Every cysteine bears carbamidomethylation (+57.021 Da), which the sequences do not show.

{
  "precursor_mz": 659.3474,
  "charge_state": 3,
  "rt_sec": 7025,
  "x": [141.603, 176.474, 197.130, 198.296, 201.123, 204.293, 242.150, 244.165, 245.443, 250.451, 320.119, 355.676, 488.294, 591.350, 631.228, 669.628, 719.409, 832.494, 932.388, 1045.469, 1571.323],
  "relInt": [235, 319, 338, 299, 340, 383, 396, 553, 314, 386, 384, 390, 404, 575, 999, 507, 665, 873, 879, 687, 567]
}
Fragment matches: 631.23 is b5; 832.49 is y7; 1045.47 is b9; 719.41 is y6; 591.35 is y5; 244.17 is y2; 242.15 is int(LQ)
Potential peptides:
  DACHFPGFLVLQSFLPK, probability 0.90
Chemical formula: C94H138N22O23S; Intensity explained: 45%; Bond coverage: 6 of 16; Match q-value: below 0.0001; Source protein: WD repeat and FYVE domain-containing protein 3 (Wdfy3, Q6VNB8); Position in protein: 1749-1765; Taxon: Mus musculus

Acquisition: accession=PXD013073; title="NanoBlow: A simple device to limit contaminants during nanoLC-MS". Species of origin: Mus musculus. The sample: material: brain tryptic digest; dose: 100 ng peptide injected. Digest: trypsin. Run on Q Exactive, fragmented with HCD.